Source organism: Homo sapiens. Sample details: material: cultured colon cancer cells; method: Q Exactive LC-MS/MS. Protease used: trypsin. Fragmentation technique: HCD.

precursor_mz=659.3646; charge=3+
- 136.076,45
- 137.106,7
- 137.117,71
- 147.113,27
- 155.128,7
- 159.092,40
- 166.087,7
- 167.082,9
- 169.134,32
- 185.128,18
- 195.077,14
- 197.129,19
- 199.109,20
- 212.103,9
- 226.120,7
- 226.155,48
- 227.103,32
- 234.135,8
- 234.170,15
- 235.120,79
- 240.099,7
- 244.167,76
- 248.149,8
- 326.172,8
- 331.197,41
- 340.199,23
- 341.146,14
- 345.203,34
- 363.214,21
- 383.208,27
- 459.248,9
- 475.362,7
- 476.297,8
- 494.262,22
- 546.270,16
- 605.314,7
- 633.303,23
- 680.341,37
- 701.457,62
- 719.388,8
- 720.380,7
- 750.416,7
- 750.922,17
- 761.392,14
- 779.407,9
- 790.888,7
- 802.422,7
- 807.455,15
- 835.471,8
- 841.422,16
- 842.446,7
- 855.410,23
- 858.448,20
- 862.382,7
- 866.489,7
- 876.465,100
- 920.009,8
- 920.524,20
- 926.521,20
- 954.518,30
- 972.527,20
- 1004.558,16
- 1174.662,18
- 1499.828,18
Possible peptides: {"HPKNPEVGLKPVWYSPK": "near certain"}
PTMs: none; Formula: C94H142N24O23; Precursor error: +2.0 ppm; Bond coverage: 13 of 16; Protein match: Bifunctional glutamate/proline--tRNA ligase (EPRS1, P07814); Location: 533-549
Peak annotations:
* 136.076 = imm(Y)
* 147.113 = y1
* 159.092 = imm(W)
* 169.134 = internal PV-CO
* 197.129 = internal PV
* 199.109 = internal PE-CO
* 212.103 = internal NP
* 226.155 = y2-H2O
* 227.103 = internal PE
* 235.120 = b2
* 244.167 = y2
* 326.172 = internal PEV
* 331.197 = y3
* 340.199 = internal PKN
* 341.146 = internal NPE
* 345.203 = b3-H2O
* 363.214 = b3
* 383.208 = internal PVW
* 459.248 = b4-H2O
* 494.262 = y4
* 546.270 = internal PVWY
* 633.303 = internal PVWYS
* 680.341 = y5
* 750.416 = y13²⁺
* 761.392 = y6-H2O
* 779.407 = y6
* 802.422 = b7
* 858.448 = y7-H2O
* 876.465 = y7
* 920.009 = y16²⁺
* 954.518 = b9-H2O
* 972.527 = b9
* 1004.558 = y8
* 1174.662 = y10
* 1499.828 = y13